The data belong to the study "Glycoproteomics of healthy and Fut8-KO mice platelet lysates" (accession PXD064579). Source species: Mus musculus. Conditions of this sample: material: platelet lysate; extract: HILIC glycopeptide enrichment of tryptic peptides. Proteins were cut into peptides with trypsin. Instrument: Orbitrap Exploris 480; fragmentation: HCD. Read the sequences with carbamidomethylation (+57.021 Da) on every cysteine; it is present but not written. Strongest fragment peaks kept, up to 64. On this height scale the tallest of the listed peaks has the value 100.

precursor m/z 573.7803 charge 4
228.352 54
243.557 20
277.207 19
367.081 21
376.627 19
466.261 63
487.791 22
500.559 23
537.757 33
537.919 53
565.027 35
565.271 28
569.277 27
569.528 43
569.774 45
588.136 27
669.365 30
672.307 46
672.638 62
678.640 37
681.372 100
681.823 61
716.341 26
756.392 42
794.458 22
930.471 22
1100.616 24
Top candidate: KRPPSDIHDGDGSSSSGHQSLK - 90%
Chemical formula: C93H150N32O36; Mass error: +1.3 ppm; Bond coverage: 7 of 21; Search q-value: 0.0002; Protein: Regulator of G-protein signaling 10 (Rgs10, Q9CQE5); Residues: 12-33; Residues whose order the peaks leave open: K1-D6, D9-D11, G12-S13, G17-K22
Ions assigned:
228.352 54 <?>
243.557 20 <?>
277.207 19 <?>
367.081 21 <?>
376.627 19 <?>
466.261 63 <b8++>
487.791 22 <?>
500.559 23 <?>
537.757 33 <y11++>
537.919 53 <y16+++>
565.027 35 <?>
565.271 28 <?>
569.277 27 <prec-H2O++++>
569.528 43 <prec-NH3++++>
569.774 45 <prec-NH3++++ isotope>
588.136 27 <?>
669.365 30 <y6+>
672.307 46 <y14-H2O++>
672.638 62 <?>
678.640 37 <?>
681.372 100 <b6+>
681.823 61 <b13++>
716.341 26 <b14-H2O++>
756.392 42 <y7+>
794.458 22 <b7+>
930.471 22 <y9+>
1100.616 24 <?>